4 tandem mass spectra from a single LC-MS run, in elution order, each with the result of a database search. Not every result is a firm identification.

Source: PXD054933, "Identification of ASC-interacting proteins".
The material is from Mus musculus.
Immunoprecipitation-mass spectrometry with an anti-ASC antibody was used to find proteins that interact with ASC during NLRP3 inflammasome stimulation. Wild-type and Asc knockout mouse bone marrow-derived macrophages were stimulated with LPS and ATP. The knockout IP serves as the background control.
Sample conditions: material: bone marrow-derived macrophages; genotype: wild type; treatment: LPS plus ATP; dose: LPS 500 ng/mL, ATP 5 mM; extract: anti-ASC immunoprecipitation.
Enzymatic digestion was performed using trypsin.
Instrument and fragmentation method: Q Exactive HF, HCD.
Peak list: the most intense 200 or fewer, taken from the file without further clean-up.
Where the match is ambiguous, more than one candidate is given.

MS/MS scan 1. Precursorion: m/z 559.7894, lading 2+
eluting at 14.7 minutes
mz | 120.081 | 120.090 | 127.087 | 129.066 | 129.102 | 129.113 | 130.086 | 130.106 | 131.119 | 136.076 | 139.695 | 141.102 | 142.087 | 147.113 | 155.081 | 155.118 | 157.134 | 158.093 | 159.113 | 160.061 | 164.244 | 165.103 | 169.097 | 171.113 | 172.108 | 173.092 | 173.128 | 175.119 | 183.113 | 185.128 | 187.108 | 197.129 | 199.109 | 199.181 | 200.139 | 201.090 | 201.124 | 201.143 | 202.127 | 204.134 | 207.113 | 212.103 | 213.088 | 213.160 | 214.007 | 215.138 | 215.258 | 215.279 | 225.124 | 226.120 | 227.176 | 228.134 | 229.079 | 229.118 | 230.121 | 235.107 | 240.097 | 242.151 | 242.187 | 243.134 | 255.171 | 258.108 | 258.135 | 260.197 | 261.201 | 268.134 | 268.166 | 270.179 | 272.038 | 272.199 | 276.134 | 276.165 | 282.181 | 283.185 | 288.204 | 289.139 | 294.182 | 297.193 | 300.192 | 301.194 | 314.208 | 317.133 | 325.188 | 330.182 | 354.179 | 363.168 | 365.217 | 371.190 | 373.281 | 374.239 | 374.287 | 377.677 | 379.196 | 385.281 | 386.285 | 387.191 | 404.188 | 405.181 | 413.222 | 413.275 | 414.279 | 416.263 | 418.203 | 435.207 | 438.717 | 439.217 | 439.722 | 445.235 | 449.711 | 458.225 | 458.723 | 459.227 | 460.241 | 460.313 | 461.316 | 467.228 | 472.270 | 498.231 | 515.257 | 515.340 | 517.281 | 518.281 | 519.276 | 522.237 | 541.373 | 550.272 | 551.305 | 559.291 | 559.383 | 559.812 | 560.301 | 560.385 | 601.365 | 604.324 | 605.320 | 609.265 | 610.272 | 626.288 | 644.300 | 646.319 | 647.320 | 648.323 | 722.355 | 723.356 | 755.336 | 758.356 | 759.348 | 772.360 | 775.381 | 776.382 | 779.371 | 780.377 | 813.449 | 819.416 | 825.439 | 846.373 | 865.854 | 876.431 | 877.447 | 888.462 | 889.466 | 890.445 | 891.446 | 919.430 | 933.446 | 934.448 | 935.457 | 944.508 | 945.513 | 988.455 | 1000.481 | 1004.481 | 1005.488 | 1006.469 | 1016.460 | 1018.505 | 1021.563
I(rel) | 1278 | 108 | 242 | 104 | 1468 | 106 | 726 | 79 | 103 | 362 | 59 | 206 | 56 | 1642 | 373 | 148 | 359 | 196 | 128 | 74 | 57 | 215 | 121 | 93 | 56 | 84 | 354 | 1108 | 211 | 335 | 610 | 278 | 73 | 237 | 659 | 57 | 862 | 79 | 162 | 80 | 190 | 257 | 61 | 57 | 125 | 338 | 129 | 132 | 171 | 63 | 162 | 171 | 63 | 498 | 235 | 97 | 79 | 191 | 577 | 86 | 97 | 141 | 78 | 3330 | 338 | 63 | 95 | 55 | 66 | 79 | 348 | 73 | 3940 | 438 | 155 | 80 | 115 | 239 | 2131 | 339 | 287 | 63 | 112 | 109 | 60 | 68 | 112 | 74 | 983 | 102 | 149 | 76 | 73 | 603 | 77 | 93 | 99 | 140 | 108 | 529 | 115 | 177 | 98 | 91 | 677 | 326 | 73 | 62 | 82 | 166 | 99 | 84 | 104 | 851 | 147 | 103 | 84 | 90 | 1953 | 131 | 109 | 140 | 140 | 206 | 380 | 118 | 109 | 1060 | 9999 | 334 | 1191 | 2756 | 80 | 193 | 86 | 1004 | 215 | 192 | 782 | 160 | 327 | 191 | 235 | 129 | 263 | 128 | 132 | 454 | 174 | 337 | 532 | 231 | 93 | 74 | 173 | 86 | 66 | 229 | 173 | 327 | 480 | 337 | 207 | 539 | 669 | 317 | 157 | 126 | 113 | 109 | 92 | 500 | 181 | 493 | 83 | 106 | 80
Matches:
- IAGPGLSSC[+58.0055]VR with an M+1 precursor (fairly confident)
Observed mass: 1117.564 Da (M+1 peak)
Assignments: 175.12 [y1+], 435.21 [y3+], 522.24 [y4+], 609.27 [y5+], 722.36 [y6+], 779.37 [y7+], 876.43 [y8+], 438.72 [y8++], 933.45 [y9+], 467.23 [y9++], 1004.48 [y10+], 185.13 [b2+], 242.15 [b3+], 158.09 [y1-NH3+], 458.23 [y9-H2O++], 157.13 [a2+], 550.27 [precursor-H2O++], 559.29 [precursor++], 129.11 [immonium R], 439.22 [y8++ iso1], 439.72 [y8++ iso2], 458.72 [y9-H2O++ iso1], 459.23 [y9-H2O++ iso2], 610.27 [y5+ iso1], 723.36 [y6+ iso1], 780.38 [y7+ iso1], 934.45 [y9+ iso1], 935.46 [y9+ iso2], 1005.49 [y10+ iso1]

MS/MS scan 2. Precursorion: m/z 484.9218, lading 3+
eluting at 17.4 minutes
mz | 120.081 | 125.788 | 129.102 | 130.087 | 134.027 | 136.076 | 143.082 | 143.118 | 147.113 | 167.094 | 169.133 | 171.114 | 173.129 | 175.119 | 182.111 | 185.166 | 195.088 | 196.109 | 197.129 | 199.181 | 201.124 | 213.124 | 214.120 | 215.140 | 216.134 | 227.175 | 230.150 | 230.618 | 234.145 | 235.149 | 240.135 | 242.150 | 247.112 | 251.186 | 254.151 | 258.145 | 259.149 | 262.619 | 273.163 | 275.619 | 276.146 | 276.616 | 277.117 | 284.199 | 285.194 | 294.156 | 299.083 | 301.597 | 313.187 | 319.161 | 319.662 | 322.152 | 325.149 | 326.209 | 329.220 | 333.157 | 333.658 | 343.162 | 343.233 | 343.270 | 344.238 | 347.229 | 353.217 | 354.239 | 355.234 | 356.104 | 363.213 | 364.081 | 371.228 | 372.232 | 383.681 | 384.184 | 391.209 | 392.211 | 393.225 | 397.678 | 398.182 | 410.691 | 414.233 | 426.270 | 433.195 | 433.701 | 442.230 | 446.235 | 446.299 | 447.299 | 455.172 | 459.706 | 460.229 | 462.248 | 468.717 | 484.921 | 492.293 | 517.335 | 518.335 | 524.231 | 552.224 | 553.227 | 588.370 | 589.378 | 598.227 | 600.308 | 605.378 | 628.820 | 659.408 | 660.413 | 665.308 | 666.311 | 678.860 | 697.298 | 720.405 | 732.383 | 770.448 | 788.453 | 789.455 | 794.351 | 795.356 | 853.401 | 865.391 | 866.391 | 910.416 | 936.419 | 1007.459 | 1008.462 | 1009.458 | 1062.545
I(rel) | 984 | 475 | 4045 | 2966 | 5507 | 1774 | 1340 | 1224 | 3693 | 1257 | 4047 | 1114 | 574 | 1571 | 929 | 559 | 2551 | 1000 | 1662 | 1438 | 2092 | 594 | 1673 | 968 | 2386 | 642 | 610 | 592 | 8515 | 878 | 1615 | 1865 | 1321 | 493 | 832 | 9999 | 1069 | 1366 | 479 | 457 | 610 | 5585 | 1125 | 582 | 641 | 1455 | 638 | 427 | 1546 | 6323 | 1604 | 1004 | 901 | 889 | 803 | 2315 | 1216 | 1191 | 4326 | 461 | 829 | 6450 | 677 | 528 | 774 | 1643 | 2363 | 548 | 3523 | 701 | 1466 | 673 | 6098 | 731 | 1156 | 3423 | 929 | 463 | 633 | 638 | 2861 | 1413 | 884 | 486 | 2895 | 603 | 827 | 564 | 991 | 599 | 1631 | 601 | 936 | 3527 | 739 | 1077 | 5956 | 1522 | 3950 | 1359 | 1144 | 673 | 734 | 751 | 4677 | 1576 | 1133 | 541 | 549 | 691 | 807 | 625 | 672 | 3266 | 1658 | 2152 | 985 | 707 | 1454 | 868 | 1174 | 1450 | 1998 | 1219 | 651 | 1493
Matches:
- PVGHC[+58.0055]LEAAAVLSK (fairly confident)
Observed mass: 1451.744 Da
Assignments: 147.11 [y1+], 234.15 [y2+], 347.23 [y3+], 446.30 [y4+], 517.34 [y5+], 588.37 [y6+], 659.41 [y7+], 788.45 [y8+], 1062.55 [y10+], 600.31 [y11++], 628.82 [y12++], 197.13 [b2+], 254.15 [b3+], 391.21 [b4+], 196.11 [b4++], 552.22 [b5+], 276.62 [b5++], 665.31 [b6+], 333.16 [b6++], 794.35 [b7+], 397.68 [b7++], 865.39 [b8+], 433.20 [b8++], 936.42 [b9+], 468.72 [b9++], 1007.46 [b10+], 129.10 [y1-H2O+], 130.09 [y1-NH3+], 216.13 [y2-H2O+], 329.22 [y3-H2O+], 215.14 [y4-NH3++], 770.45 [y8-H2O+], 459.71 [b9-H2O++], 169.13 [a2+], 363.21 [a4+], 524.23 [a5+], 484.92 [precursor+++], 143.08 [int. AA], 143.12 [int. AV-CO], 167.09 [int. GH-CO], 171.11 [int. AV], 173.13 [int. LS-CO], 195.09 [int. GH], 201.12 [int. LS], 214.12 [int. AAA], 242.15 [int. AAV], 284.20 [int. AVL], 294.16 [int. VGH], 299.08 [int. HC[+58.0055]], 313.19 [int. AAAV], 343.16 [int. EAAA], 355.23 [int. AAVL], 356.10 [int. GHC[+58.0055]], 371.23 [int. AVLS], 455.17 [int. VGHC[+58.0055]], 235.15 [y2+ iso1], 277.12 [b5++ iso1], 333.66 [b6++ iso1], 372.23 [int. AVLS iso1], 392.21 [b4+ iso1], 398.18 [b7++ iso1], 433.70 [b8++ iso1], 447.30 [y4+ iso1], 518.34 [y5+ iso1], 553.23 [b5+ iso1], 589.38 [y6+ iso1], 660.41 [y7+ iso1], 666.31 [b6+ iso1], 789.46 [y8+ iso1], 795.36 [b7+ iso1], 866.39 [b8+ iso1], 1008.46 [b10+ iso1], 1009.46 [b10+ iso2]

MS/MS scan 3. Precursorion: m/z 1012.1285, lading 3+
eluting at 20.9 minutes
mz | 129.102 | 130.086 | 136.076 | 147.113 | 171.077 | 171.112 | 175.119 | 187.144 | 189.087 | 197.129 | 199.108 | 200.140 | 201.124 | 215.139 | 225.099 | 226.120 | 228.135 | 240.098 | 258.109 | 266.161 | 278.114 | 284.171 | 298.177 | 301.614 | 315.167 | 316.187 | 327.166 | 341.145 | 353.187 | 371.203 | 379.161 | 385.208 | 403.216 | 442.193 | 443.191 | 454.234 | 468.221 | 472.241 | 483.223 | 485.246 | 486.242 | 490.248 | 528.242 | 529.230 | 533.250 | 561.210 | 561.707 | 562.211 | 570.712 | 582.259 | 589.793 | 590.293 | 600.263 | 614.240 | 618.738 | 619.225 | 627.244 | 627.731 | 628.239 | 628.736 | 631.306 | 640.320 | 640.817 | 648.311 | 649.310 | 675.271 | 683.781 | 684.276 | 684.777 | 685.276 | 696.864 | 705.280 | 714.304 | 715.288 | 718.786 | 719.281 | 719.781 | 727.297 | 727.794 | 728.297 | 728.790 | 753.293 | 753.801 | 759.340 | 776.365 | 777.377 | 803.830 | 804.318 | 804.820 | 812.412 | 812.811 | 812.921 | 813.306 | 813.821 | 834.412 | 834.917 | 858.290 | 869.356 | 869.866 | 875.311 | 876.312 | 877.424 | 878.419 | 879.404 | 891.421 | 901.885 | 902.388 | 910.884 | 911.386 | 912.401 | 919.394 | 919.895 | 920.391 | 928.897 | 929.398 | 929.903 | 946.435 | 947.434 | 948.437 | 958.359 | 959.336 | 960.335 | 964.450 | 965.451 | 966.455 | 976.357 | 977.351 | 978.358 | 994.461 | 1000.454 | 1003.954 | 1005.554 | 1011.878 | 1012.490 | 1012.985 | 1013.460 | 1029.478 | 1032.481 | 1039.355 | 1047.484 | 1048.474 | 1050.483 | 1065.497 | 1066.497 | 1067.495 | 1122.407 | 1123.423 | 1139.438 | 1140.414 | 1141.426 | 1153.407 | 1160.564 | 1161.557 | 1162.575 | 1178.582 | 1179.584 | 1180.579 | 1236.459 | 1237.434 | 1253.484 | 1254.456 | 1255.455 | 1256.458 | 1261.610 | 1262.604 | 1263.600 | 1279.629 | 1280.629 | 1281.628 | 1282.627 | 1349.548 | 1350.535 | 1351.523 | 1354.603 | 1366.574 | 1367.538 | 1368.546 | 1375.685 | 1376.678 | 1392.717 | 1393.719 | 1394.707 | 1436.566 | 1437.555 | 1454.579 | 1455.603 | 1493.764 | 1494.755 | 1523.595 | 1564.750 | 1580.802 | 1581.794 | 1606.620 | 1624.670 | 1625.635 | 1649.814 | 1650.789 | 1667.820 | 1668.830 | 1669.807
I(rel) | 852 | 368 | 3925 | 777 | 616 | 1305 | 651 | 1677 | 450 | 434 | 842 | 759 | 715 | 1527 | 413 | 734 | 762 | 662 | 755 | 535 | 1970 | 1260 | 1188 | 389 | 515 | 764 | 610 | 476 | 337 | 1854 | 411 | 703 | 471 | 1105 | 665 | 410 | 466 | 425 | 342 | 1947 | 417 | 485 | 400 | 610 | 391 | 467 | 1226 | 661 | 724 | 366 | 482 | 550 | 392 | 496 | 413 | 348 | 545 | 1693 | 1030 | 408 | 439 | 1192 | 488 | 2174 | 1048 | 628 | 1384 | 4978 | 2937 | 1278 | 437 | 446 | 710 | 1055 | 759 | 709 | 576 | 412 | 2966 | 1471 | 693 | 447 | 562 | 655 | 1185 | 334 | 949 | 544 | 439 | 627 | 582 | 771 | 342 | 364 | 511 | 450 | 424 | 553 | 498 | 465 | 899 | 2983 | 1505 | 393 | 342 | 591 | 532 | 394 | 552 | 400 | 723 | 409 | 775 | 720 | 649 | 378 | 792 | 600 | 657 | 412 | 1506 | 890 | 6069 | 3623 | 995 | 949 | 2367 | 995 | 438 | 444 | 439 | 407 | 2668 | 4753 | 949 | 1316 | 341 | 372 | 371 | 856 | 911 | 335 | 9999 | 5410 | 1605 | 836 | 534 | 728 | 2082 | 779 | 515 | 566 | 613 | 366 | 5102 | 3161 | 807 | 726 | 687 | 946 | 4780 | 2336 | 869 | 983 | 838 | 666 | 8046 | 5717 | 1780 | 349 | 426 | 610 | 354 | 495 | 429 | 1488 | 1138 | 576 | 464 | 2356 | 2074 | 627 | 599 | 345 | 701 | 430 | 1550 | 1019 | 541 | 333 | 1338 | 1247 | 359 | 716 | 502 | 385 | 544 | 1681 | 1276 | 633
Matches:
- TPQN[+0.9840]SADC[+58.0055]TYNLSSTLTLTSTQYNSHK (tentative)
- PTQN[+0.9840]SADC[+58.0055]TYNLSSTLTLTSTQYNSHK (doubtful)
The order of two neighbouring residues is in doubt.
Observed mass: 3033.364 Da
Assignments (best match): 147.11 [y1+], 284.17 [y2+], 371.20 [y3+], 485.25 [y4+], 648.31 [y5+], 776.37 [y6+], 877.42 [y7+], 964.45 [y8+], 1065.50 [y9+], 533.25 [y9++], 1178.58 [y10+], 589.79 [y10++], 1279.63 [y11+], 640.32 [y11++], 1392.72 [y12+], 696.86 [y12++], 1493.76 [y13+], 1580.80 [y14+], 1667.82 [y15+], 834.41 [y15++], 1354.60 [y24++], 199.11 [b2+], 327.17 [b3+], 442.19 [b4+], 529.23 [b5+], 600.26 [b6+], 715.29 [b7+], 876.31 [b8+], 977.35 [b9+], 1140.41 [b10+], 1254.46 [b11+], 1367.54 [b12+], 1454.58 [b13+], 129.10 [y1-H2O+], 130.09 [y1-NH3+], 266.16 [y2-H2O+], 353.19 [y3-H2O+], 468.22 [y4-NH3+], 759.34 [y6-NH3+], 946.44 [y8-H2O+], 1047.48 [y9-H2O+], 1048.47 [y9-NH3+], 1161.56 [y10-NH3+], 1261.61 [y11-H2O+], 631.31 [y11-H2O++], 1375.69 [y12-NH3+], 1649.81 [y15-H2O+], 1650.79 [y15-NH3+], 582.26 [b6-H2O+], 858.29 [b8-H2O+], 959.34 [b9-H2O+], 1122.41 [b10-H2O+], 1236.46 [b11-H2O+], 1237.43 [b11-NH3+], 1349.55 [b12-H2O+], 1350.54 [b12-NH3+], 1436.57 [b13-H2O+], 1523.60 [b14-H2O+], 1625.64 [b15-NH3+], 171.11 [a2+], 171.08 [int. ST-H2O], 187.14 [int. TL-CO], 189.09 [int. ST], 197.13 [int. TL-H2O], 200.14 [int. NL-CO], 201.12 [int. LS], 215.14 [int. TL], 225.10 [int. SH], 226.12 [int. PQ], 228.14 [int. NL], 278.11 [int. YN], 298.18 [int. TLT-H2O], 315.17 [int. NLS], 316.19 [int. TLT], 341.15 [int. PQN[+0.9840]], 379.16 [int. TYN], 403.22 [int. STLT], 614.24 [int. PQN[+0.9840]SAD], 136.08 [immonium Y], 590.29 [y10++ iso1], 640.82 [y11++ iso1], 649.31 [y5+ iso1], 834.92 [y15++ iso1], 878.42 [y7+ iso1], 947.43 [y8-H2O+ iso1], 948.44 [y8-H2O+ iso2], 960.34 [b9-H2O+ iso1], 965.45 [y8+ iso1], 966.46 [y8+ iso2], 978.36 [b9+ iso1], 1066.50 [y9+ iso1], 1067.50 [y9+ iso2], 1141.43 [b10+ iso1], 1179.58 [y10+ iso1], 1180.58 [y10+ iso2], 1255.46 [b11+ iso1], 1256.46 [b11+ iso2], 1262.60 [y11-H2O+ iso1], 1263.60 [y11-H2O+ iso2], 1280.63 [y11+ iso1], 1281.63 [y11+ iso2], 1282.63 [y11+ iso3], 1368.55 [b12+ iso1], 1376.68 [y12-NH3+ iso1], 1393.72 [y12+ iso1], 1494.76 [y13+ iso1], 1581.79 [y14+ iso1], 1668.83 [y15+ iso1]

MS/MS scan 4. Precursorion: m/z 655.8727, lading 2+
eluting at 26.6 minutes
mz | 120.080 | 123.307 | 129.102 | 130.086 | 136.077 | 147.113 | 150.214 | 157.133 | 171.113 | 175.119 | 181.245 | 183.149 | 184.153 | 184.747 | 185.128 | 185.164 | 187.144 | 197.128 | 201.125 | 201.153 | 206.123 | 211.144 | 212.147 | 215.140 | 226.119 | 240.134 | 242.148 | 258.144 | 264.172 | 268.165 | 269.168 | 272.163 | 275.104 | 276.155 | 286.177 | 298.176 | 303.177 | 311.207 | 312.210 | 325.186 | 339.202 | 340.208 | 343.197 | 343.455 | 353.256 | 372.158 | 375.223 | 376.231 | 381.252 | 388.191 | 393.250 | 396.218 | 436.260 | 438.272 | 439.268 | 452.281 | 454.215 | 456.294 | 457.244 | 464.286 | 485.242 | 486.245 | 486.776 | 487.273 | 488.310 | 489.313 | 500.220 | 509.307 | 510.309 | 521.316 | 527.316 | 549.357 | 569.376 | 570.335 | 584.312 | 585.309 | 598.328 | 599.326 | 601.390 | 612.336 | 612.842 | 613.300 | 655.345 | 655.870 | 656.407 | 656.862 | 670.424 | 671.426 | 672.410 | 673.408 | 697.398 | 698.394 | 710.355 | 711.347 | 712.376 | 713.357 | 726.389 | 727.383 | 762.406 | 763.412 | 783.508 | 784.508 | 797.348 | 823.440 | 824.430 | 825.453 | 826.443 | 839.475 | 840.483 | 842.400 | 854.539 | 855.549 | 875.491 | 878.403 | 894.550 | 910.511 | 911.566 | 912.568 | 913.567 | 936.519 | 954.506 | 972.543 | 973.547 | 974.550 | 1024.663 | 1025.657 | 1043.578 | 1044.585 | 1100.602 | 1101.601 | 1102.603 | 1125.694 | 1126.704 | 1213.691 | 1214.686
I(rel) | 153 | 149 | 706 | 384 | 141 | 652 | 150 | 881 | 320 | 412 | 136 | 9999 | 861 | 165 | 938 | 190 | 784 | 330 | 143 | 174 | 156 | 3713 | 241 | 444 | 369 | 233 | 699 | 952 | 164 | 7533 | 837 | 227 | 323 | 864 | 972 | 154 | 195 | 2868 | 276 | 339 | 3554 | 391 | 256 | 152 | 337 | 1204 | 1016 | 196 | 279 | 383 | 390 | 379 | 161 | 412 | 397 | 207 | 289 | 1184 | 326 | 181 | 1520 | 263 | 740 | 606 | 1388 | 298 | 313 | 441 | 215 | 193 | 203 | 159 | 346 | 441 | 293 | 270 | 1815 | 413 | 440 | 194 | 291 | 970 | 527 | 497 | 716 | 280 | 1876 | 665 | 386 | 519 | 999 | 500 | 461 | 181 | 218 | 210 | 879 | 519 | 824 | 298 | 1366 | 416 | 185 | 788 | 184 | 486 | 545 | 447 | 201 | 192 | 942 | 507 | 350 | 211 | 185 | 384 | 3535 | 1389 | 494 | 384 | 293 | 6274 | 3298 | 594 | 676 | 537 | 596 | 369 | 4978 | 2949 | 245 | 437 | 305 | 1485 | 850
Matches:
- PLGAPLC[+58.0055]IIVEK (fairly confident)
Observed mass: 1309.731 Da
Assignments: 147.11 [y1+], 276.16 [y2+], 375.22 [y3+], 488.31 [y4+], 601.39 [y5+], 762.41 [y6+], 875.49 [y7+], 972.54 [y8+], 486.78 [y8++], 1043.58 [y9+], 1100.60 [y10+], 1213.69 [y11+], 211.14 [b2+], 268.17 [b3+], 339.20 [b4+], 436.26 [b5+], 710.36 [b7+], 823.44 [b8+], 936.52 [b9+], 129.10 [y1-H2O+], 130.09 [y1-NH3+], 258.14 [y2-H2O+], 183.15 [a2+], 311.21 [a4+], 655.87 [precursor++], 171.11 [int. LG], 226.12 [int. GAP], 242.15 [int. LGA], 275.10 [int. LC[+58.0055]], 372.16 [int. PLC[+58.0055]], 388.19 [int. LC[+58.0055]I], 485.24 [int. PLC[+58.0055]I], 598.33 [int. PLC[+58.0055]II], 697.40 [int. PLC[+58.0055]IIV], 184.15 [a2+ iso1], 212.15 [b2+ iso1], 269.17 [b3+ iso1], 312.21 [a4+ iso1], 340.21 [b4+ iso1], 486.25 [int. PLC[+58.0055]I iso1], 489.31 [y4+ iso1], 599.33 [int. PLC[+58.0055]II iso1], 763.41 [y6+ iso1], 973.55 [y8+ iso1], 974.55 [y8+ iso2], 1044.59 [y9+ iso1], 1101.60 [y10+ iso1], 1102.60 [y10+ iso2], 1214.69 [y11+ iso1]